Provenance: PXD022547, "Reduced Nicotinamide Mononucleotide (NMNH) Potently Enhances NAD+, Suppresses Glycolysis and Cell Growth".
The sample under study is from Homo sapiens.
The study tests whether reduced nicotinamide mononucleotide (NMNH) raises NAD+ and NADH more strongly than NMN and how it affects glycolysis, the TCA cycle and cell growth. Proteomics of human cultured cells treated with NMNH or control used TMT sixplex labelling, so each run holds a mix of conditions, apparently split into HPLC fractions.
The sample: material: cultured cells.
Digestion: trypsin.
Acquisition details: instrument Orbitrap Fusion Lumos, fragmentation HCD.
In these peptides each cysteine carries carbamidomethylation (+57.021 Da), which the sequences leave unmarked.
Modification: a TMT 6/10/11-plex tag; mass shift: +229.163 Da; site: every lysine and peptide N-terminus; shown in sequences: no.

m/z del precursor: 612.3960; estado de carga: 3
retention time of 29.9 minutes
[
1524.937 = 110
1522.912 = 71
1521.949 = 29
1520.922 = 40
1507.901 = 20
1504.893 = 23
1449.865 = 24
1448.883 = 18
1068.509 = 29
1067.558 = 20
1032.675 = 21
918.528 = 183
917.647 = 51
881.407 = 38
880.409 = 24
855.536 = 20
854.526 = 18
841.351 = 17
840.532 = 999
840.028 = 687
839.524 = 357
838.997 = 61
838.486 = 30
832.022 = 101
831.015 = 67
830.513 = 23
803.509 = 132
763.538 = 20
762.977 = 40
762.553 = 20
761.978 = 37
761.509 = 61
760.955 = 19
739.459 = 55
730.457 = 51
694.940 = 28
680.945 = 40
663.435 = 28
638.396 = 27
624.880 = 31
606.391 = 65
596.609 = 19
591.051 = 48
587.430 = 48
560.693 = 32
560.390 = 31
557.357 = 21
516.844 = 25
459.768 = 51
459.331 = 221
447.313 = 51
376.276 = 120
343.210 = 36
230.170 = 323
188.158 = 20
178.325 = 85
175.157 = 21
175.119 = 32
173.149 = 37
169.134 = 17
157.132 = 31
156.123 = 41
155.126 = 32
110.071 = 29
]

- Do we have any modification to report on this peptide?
  The answer is no.

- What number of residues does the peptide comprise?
  8 residues long.

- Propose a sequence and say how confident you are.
  1. KSEDKLAK (near certain, 99%)

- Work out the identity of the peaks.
  230.170 [tag ion], 459.331 [y4++], 918.528 [b4], 803.509 [b3], 376.276 [y1], 606.391 [p-H2O+++], 730.457 [b7++], 917.647 [y4], 459.768 [b4++], 447.313 [y2], 587.430 [b1], 624.880 [y7++], 560.390 [y3], 694.940 [b6++], 638.396 [b5++], 516.844 [y5++], 1032.675 [y5]